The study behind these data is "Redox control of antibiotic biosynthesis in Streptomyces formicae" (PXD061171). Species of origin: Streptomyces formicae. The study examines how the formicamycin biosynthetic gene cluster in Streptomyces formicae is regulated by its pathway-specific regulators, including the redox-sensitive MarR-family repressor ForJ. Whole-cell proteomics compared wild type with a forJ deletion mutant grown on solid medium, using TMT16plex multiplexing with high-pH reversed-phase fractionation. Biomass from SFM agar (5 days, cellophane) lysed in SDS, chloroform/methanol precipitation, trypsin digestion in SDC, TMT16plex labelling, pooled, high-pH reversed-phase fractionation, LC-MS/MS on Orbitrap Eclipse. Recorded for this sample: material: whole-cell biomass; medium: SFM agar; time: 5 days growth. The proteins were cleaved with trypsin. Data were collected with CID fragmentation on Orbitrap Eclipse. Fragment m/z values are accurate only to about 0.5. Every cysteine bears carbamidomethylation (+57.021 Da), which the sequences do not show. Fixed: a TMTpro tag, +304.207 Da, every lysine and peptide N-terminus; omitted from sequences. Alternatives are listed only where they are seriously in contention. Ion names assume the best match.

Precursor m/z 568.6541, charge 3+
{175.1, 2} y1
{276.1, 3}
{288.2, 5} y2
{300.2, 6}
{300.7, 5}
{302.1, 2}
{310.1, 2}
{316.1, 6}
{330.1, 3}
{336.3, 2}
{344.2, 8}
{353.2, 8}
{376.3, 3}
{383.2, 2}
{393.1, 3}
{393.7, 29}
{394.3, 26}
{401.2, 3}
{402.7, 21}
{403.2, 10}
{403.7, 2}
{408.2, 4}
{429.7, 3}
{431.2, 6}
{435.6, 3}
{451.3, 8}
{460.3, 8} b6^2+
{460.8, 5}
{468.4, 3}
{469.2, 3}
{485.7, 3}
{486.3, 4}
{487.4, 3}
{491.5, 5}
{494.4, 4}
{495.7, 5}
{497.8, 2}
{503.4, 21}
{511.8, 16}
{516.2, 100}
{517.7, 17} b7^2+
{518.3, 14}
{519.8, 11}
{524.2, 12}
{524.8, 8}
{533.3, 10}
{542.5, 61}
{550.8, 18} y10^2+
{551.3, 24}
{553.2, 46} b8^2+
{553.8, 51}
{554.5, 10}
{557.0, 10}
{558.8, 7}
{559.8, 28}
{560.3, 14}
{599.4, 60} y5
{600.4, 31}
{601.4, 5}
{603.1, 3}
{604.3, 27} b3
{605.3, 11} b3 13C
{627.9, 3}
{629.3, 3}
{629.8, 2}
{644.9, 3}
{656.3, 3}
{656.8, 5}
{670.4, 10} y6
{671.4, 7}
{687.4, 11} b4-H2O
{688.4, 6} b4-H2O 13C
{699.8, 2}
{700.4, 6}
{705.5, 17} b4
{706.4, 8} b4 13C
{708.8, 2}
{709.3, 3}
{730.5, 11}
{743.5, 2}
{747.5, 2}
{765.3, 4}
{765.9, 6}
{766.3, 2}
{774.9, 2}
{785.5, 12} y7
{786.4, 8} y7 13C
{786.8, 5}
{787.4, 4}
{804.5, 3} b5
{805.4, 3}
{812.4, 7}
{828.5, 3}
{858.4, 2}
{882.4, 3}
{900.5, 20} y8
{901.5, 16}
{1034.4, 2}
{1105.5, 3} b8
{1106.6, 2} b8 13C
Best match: EAVTVDDAPTLLR
Estimated confidence: high
Formula: C68[13C]7H127N17[15N]2O25; Mass error: -1.3 ppm; Matched intensity: 28%; Bond coverage: 8 of 12; Protein: 1-deoxy-D-xylulose-5-phosphate synthase (dxs, A0A291QKB6); Location: 460-472; Organism: Streptomyces formicae; Measured neutral mass: 1702.940 Da; Order not shown by the fragments: E1-V3, P9-L11